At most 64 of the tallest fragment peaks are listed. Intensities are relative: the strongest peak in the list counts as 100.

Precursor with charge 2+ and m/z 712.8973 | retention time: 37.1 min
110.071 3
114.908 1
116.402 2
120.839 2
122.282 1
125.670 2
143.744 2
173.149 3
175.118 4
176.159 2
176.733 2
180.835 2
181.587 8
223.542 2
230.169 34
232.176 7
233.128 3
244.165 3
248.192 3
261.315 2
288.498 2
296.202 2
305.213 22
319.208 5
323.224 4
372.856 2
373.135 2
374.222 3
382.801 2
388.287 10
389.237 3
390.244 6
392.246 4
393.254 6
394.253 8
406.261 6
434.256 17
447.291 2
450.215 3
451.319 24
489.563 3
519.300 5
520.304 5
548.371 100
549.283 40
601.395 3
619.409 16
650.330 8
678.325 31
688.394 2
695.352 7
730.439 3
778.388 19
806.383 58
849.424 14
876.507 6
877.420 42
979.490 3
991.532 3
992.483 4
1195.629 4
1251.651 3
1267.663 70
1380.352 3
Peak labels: 451.319 (y1 +K[TMTpro]), 548.371 (y2 +P), 619.409 (y3 +A), 876.507 (y5 +EQ), 991.532 (y6 +D), 434.256 (b1 +[TMTpro]-E), 549.283 (b2 +D), 678.325 (b3 +E), 806.383 (b4 +Q), 877.420 (b5 +A), 601.395 (y3-H2O), 730.439 (y4-NH3), 406.261 (a1), 650.330 (a3), 778.388 (a4), 849.424 (a5), 373.135 (internal DEQ), 305.213 (cleaved tag)
Rank 1: [TMTpro]-EDEQAPK[TMTpro]
Assignment confidence: 99%
PTMs: a TMTpro tag on the N-terminus and a TMTpro tag on K7; Calculated monoisotopic mass: 1423.7804 Da; Share of listed intensity explained: 61%; Bond coverage: 6 of 6; Protein match: Protein CASC3 (Casc3, Q8K3W3); Taxon: Mus musculus; Observed mass: 1423.780 Da

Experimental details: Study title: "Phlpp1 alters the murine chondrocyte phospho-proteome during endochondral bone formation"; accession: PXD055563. The sample under study is from Mus musculus. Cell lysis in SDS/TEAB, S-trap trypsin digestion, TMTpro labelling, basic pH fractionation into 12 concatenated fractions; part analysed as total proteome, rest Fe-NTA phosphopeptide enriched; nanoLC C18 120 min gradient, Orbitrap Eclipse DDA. The sample: material: chondrocytes; extract: total protein (unenriched); fraction: 12. Proteolysis was carried out with trypsin.